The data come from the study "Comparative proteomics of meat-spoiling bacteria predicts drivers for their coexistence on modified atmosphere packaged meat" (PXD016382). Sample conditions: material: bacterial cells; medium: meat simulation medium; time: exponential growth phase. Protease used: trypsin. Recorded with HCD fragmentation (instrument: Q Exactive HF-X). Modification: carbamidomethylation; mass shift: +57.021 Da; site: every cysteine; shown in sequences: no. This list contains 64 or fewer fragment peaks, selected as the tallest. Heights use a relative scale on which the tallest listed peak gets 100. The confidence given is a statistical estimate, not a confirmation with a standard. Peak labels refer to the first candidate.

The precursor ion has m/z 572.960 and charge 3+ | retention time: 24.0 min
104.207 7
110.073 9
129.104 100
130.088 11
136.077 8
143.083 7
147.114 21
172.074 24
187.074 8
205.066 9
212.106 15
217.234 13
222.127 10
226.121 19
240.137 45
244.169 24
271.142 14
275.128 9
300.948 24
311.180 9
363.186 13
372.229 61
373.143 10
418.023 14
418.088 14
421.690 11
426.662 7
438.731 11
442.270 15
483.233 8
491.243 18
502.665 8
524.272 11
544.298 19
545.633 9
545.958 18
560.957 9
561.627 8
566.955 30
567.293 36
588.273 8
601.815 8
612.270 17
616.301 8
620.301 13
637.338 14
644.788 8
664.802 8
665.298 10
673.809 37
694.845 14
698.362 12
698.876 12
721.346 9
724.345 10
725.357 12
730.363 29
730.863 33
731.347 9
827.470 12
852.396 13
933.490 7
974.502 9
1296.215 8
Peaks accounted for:
147.114,y1
244.169,y2
442.270,y4
827.470,y7
974.502,y8
544.298,y9^2
601.815,y10^2
637.338,y11^2
694.845,y12^2
730.363,y13^2
129.104,y1-18
130.088,y1-17
698.362,y13-64^2
240.137,b2-18
311.180,b3-18
612.270,b6-18
725.357,b7-18
363.186,b7-18^2
566.955,precursor-18^3
567.293,precursor-17^3
730.863,y13^2 isotope
First choice: EKADADIM[+15.9949]EQKPTPK
Estimated probability: 0.99
Modifications: oxidation on M8
Chemical formula: C72H121N19O27S
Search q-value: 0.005
Measured neutral mass: 1715.858 Da